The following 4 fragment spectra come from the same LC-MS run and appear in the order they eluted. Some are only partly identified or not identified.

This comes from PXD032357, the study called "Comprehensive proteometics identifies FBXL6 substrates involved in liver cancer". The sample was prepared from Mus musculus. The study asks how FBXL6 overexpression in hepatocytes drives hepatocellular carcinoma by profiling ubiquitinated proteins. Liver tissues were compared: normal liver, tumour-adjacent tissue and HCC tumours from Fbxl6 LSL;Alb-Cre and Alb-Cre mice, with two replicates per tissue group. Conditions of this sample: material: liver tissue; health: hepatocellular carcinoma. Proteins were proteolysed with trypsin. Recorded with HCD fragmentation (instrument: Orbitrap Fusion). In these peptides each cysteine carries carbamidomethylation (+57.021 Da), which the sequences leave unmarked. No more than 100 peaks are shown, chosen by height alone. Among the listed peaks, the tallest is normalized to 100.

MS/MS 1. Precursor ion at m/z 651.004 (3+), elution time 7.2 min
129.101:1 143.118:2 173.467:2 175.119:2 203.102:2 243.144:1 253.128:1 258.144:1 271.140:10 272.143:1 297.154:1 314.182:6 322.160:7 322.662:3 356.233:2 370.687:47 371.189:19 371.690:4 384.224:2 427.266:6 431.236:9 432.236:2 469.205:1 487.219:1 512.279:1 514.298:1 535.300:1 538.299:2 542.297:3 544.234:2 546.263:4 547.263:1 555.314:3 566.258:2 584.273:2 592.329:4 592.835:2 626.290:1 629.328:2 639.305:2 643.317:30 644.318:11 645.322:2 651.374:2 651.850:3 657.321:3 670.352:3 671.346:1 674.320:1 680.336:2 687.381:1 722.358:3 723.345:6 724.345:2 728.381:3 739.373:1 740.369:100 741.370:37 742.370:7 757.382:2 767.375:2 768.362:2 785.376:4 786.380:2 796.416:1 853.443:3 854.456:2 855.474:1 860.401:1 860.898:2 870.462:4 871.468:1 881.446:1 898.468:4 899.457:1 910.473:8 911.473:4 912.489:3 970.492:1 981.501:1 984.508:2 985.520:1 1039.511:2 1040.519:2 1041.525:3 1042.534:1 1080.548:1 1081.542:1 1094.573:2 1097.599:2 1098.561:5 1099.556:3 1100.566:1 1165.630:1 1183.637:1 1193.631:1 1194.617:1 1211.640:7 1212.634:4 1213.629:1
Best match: AK(gg)IQDK(gg)EGIPPDQQR
How sure: 0.85
PTMs: a diglycine remnant of ubiquitin on K2 and a diglycine remnant of ubiquitin on K6
Matched intensity: 78%
Order not fixed by the main ion series: A1-K2, Q4-D5
Peak annotations: 175.119 [y1] | 297.154 [b2-NH3] | 314.182 [b2] | 322.160 [y5²⁺] | 322.662 [y5²⁺ isotope] | 370.687 [y6²⁺] | 371.189 [y6²⁺ isotope] | 371.690 [y6²⁺ 2nd isotope] | 427.266 [b3] | 431.236 [y3] | 432.236 [y3 isotope] | 469.205 [int PDQQ] | 538.299 [b4-NH3] | 542.297 [int K(gg)EGI] | 544.234 [int DK(gg)EG] | 546.263 [y4] | 547.263 [y4 isotope] | 566.258 [int PPDQQ] | 626.290 [y5-NH3] | 643.317 [y5] | 644.318 [y5 isotope] | 645.322 [y5 2nd isotope] | 670.352 [b5] | 722.358 [y6-H2O] | 723.345 [y6-NH3] | 724.345 [y6-NH3 isotope] | 740.369 [y6] | 741.370 [y6 isotope] | 742.370 [y6 2nd isotope] | 910.473 [y8] | 911.473 [y8 isotope] | 912.489 [b6] | 1039.511 [y9] | 1040.519 [y9 isotope] | 1041.525 [b7] | 1042.534 [b7 isotope] | 1080.548 [b8-H2O] | 1081.542 [b8-H2O isotope] | 1098.561 [b8] | 1099.556 [b8 isotope] | 1100.566 [b8 2nd isotope] | 1183.637 [a9] | 1193.631 [b9-H2O] | 1194.617 [b9-NH3] | 1211.640 [b9] | 1212.634 [b9 isotope] | 1213.629 [b9 2nd isotope]

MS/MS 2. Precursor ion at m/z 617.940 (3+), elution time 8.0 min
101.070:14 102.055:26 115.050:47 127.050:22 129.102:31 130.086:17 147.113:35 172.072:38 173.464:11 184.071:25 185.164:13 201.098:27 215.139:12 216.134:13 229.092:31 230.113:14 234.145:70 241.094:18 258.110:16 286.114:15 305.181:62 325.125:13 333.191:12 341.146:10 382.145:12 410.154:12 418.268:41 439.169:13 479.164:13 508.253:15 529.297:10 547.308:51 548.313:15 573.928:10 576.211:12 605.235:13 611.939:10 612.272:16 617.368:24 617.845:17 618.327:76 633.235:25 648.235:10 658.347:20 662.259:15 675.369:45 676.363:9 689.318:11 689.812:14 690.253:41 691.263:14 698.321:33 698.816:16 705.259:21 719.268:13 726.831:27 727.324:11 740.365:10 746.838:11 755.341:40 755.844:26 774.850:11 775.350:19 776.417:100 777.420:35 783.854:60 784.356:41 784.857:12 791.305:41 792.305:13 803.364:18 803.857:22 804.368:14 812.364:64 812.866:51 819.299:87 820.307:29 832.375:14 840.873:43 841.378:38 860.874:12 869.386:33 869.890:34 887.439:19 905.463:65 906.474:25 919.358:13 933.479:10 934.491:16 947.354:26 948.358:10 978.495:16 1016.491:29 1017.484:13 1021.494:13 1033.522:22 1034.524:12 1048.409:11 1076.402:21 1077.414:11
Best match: unassigned

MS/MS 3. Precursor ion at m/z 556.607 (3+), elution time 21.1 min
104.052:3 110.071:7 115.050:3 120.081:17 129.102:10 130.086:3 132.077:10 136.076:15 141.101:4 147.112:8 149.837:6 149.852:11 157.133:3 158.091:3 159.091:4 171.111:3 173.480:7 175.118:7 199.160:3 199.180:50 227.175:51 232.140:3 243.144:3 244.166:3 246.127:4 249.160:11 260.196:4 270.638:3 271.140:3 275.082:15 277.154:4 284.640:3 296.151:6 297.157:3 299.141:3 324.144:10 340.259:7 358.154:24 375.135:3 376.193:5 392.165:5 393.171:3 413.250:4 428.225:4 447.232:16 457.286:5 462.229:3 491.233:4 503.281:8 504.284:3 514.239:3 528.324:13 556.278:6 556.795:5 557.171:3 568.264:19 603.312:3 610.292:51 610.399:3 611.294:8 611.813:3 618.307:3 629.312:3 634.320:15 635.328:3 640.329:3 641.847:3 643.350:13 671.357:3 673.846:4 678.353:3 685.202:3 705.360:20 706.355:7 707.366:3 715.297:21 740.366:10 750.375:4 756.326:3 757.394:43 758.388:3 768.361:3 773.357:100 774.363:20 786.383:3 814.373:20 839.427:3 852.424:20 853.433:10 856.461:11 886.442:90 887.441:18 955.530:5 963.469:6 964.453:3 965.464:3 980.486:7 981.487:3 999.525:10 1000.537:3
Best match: NCIGK(gg)QFAMNELK at M+1
How sure: 0.90
PTMs: a diglycine remnant of ubiquitin on K5
Matched intensity: 16%
Order not fixed by the main ion series: N1-C2, N10-E11
Peak annotations: 104.052 [imm(M)] | 120.081 [imm(F)] | 129.102 [y1-H2O] | 130.086 [y1-NH3] | 147.112 [y1] | 260.196 [y2] | 275.082 [b2] | 503.281 [y4] | 504.284 [y4 isotope] | 603.312 [y9-NH3²⁺] | 611.813 [y9²⁺] | 634.320 [y5] | 635.328 [y5 isotope] | 640.329 [y10²⁺] | 705.360 [y6] | 768.361 [y12-NH3²⁺] | 852.424 [y7] | 853.433 [y7 isotope] | 963.469 [y8-NH3] | 980.486 [y8] | 981.487 [y8 isotope]

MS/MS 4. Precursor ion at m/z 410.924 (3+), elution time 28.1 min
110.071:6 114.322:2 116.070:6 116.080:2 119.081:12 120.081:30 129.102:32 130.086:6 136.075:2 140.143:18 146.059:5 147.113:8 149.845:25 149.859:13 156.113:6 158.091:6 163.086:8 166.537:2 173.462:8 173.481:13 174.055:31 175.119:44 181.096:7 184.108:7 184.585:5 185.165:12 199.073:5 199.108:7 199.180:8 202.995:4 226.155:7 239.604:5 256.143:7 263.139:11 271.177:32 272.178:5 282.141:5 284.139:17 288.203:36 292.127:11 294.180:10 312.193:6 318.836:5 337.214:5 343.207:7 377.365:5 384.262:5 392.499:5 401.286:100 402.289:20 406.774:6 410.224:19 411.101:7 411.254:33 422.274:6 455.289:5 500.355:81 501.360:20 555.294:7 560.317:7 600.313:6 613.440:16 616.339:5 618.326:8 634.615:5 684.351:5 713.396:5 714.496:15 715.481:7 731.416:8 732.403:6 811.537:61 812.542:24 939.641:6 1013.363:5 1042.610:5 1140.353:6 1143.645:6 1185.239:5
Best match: TW(kyn)KPTLVILR
How sure: 0.90
PTMs: oxidation to kynurenine on W2
Matched intensity: 52%
Order not fixed by the main ion series: T1-W2
Peak annotations: 158.091 [y1-NH3] | 175.119 [y1] | 181.096 [int PT-H2O] | 199.108 [int PT] | 226.155 [int KP] | 271.177 [y2-NH3] | 272.178 [y2-NH3 isotope] | 288.203 [y2] | 292.127 [b2] | 294.180 [int PTL-H2O] | 312.193 [int PTL] | 384.262 [y3-NH3] | 401.286 [y3] | 402.289 [y3 isotope] | 500.355 [y4] | 501.360 [y4 isotope] | 600.313 [b5-H2O] | 613.440 [y5] | 618.326 [b5] | 713.396 [b6-H2O] | 714.496 [y6] | 731.416 [b6] | 811.537 [y7] | 812.542 [y7 isotope] | 939.641 [y8]